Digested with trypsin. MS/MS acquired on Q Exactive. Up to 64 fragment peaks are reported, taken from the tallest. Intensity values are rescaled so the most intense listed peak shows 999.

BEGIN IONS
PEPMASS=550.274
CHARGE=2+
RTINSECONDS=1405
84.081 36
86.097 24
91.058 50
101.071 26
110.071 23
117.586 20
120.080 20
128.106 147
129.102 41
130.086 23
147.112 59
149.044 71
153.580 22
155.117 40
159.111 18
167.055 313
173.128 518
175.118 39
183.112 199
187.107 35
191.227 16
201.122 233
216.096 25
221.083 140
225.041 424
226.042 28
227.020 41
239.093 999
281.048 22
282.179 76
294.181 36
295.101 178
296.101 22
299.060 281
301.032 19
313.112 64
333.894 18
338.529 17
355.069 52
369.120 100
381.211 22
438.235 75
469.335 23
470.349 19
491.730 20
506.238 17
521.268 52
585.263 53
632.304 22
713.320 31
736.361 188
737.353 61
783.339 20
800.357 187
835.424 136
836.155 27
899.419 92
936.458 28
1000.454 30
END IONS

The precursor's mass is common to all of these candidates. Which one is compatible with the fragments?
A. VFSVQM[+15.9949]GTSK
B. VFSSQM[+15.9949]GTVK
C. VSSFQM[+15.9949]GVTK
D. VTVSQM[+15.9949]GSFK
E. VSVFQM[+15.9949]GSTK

Option D.

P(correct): 99%
Interpreted peaks: 173.128 is a2 | 201.122 is b2 | 183.112 is b2-H2O | 736.361 is y7-CH4SO | 800.357 is y7 | 835.424 is y8-CH4SO | 899.419 is y8 | 282.179 is b3-H2O | 438.235 is y4 | 147.112 is y1 | 585.263 is y5 | 521.268 is y5-CH4SO | 129.102 is y1-H2O | 84.081 is immonium K-NH3 | 294.181 is y2 | 713.320 is y6 | 1000.454 is y9 | 101.071 is immonium Q | 130.086 is y1-NH3 | 381.211 is y3 | 783.339 is y7-NH3 | 120.080 is immonium F | 491.730 is y9-H2O++